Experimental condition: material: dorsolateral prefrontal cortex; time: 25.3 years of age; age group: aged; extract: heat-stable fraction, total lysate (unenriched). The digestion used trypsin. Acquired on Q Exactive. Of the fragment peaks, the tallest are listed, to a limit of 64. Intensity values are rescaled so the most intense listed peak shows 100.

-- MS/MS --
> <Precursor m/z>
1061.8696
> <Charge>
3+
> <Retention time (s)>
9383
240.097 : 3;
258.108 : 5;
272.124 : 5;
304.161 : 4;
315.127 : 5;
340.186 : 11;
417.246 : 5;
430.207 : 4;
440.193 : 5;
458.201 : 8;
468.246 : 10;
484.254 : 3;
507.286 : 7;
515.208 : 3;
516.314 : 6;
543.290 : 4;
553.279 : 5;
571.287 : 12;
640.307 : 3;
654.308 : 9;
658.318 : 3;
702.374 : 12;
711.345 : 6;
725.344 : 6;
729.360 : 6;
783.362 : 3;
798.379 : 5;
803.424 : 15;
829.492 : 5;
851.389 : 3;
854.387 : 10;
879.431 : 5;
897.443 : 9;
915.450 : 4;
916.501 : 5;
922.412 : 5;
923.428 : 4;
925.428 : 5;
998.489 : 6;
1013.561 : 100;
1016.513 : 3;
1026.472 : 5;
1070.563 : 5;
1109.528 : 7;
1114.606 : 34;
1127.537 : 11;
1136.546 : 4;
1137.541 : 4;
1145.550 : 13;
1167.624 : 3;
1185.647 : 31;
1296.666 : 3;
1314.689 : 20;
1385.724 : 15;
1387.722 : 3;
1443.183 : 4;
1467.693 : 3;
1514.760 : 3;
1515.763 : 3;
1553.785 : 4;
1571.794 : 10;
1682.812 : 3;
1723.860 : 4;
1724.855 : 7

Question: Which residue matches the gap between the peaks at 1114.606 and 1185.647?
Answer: The spacing of 71.041 matches alanine (A), whose residue mass is 71.037.

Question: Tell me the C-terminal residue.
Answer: Residue: arginine (R).

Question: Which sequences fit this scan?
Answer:
  SPSWISASVTEPLEQGEAEATPLTGEVLER (fairly high)

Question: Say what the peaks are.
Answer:
y2	304.161
y3	417.246
y4	516.314
y6	702.374
y7	803.424
y8	916.501
y9	1013.561
y9^2	507.286
y10	1114.606
y11	1185.647
y12	1314.689
y13	1385.724
y14	1514.760
y15	1571.794
b3	272.124
b4	458.201
b5	571.287
b6	658.318
b7	729.360
b9	915.450
b10	1016.513
b11	1145.550
y11-18	1167.624
y12-18	1296.666
y15-18	1553.785
y16-17	1682.812
b4-18	440.193
b5-18	553.279
b6-18	640.307
b7-18	711.345
b8-18	798.379
b9-18	897.443
b10-18	998.489
b11-18	1127.537
a4	430.207
a5	543.290
int EQ-18	240.097
int EQ	258.108
int EQG	315.127
int EPL	340.186
int PLEQ	468.246
int PSWI	484.254
int PLEQGE	654.308
y14 iso1	1515.763

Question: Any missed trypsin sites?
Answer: The peptide contains none.

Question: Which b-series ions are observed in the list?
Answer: b3, b4, b5, b6, b7, b9, b10 and b11.